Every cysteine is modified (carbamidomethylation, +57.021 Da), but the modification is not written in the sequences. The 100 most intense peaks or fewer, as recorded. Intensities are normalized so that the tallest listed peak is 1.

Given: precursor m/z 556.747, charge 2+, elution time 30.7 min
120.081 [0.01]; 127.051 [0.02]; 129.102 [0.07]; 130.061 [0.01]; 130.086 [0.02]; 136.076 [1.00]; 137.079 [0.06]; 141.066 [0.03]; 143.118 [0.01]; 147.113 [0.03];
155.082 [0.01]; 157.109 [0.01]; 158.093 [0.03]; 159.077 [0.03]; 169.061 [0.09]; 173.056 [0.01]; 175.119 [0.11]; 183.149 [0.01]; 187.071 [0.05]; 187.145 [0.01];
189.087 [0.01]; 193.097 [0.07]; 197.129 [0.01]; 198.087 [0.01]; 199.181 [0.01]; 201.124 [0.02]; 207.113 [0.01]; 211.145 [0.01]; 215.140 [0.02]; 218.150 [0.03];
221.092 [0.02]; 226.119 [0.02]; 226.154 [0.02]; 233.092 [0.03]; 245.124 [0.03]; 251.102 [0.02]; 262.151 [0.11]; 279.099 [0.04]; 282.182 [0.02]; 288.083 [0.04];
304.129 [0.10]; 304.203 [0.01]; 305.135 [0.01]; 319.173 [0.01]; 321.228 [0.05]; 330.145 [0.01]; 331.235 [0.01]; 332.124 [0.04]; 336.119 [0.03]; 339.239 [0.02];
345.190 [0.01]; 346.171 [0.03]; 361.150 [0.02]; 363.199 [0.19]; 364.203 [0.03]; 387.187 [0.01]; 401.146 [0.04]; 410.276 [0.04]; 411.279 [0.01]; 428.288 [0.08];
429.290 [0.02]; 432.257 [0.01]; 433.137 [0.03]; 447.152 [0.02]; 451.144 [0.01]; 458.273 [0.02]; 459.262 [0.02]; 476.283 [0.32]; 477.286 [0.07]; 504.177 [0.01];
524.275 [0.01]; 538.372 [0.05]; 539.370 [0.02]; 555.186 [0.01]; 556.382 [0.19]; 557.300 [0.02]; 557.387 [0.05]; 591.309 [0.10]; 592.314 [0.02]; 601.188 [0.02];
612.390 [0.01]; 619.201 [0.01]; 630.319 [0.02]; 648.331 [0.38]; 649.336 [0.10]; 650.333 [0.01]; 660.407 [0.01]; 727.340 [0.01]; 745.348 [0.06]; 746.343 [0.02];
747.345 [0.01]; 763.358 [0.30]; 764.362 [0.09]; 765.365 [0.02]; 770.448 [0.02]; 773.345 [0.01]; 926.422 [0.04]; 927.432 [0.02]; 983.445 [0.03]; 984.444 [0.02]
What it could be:
#1 EGYN[+0.9840]GDLTSR 0.65
#2 EGYN[+0.9840]GDITSR 0.35
Measured neutral mass: 1111.479 Da
Fragment assignments, taking the likeliest candidate:
m/z 136.076: imm(Y)
m/z 137.079: imm(Y) M+1
m/z 157.109: y1-H2O
m/z 158.093: y1-NH3
m/z 159.077: a2
m/z 169.061: b2-H2O
m/z 173.056: int(N[+0.9840]G)
m/z 175.119: y1
m/z 187.071: b2
m/z 187.145: int(LT-CO)
m/z 189.087: int(TS)
m/z 193.097: int(GY-CO)
m/z 197.129: int(LT-H2O)
m/z 215.140: int(LT)
m/z 221.092: int(GY)
m/z 245.124: y2-NH3
m/z 251.102: int(YN[+0.9840]-CO)
m/z 262.151: y2
m/z 279.099: int(YN[+0.9840])
m/z 288.083: int(N[+0.9840]GD)
m/z 332.124: b3-H2O
m/z 336.119: int(GYN[+0.9840])
m/z 345.190: y3-H2O
m/z 346.171: y3-NH3
m/z 363.199: y3
m/z 364.203: y3 M+1
m/z 387.187: int(GDLT)
m/z 447.152: b4-H2O
m/z 451.144: int(YN[+0.9840]GD)
m/z 458.273: y4-H2O
m/z 476.283: y4
m/z 477.286: y4 M+1
m/z 504.177: b5-H2O
m/z 591.309: y5
m/z 592.314: y5 M+1
m/z 619.201: b6-H2O
m/z 630.319: y6-H2O
m/z 648.331: y6
m/z 649.336: y6 M+1
m/z 745.348: y7-H2O
m/z 763.358: y7
m/z 764.362: y7 M+1
m/z 765.365: y7 M+2
m/z 926.422: y8
m/z 927.432: y8 M+1
m/z 983.445: y9
m/z 984.444: y9 M+1

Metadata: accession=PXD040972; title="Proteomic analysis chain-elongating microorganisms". Conditions of this sample: organism: Clostridium kluyveri-dominated enrichment culture; material: cell pellet; medium: mineral medium. The sample was digested using trypsin. The instrument was Q Exactive, and the fragmentation method was HCD.